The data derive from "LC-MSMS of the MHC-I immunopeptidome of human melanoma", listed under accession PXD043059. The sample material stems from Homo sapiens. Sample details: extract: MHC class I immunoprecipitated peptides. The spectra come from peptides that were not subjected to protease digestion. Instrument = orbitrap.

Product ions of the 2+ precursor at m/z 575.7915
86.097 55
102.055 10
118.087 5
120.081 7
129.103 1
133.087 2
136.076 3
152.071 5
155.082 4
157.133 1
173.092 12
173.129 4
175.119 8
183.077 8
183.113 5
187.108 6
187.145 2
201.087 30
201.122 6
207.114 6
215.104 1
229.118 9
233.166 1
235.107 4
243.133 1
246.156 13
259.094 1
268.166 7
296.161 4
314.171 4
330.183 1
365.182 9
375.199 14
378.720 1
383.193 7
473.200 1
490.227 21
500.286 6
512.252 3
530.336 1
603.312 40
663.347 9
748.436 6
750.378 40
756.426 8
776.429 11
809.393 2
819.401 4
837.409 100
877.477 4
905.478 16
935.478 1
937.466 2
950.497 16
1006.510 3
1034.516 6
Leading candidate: EAISFIDEAR (prob. 99%)
Calculated monoisotopic mass: 1149.5666 Da
Mass error: +1.6 ppm
Cleavages seen: 8 of 9
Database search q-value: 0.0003
Peak assignments:
86.097 immonium L/I
102.055 a1
120.081 immonium F
173.092 a2
173.129 internal IS-CO
175.119 y1
183.077 b2-H2O
183.113 internal IS-H2O
201.087 b2
201.122 internal IS
207.114 internal SF-CO
229.118 internal ID
235.107 internal SF
246.156 y2
296.161 b3-H2O
314.171 b3
375.199 y3
383.193 b4-H2O
473.200 y4-NH3
490.227 y4
603.312 y5
750.378 y6
819.401 y7-H2O
837.409 y7
950.497 y8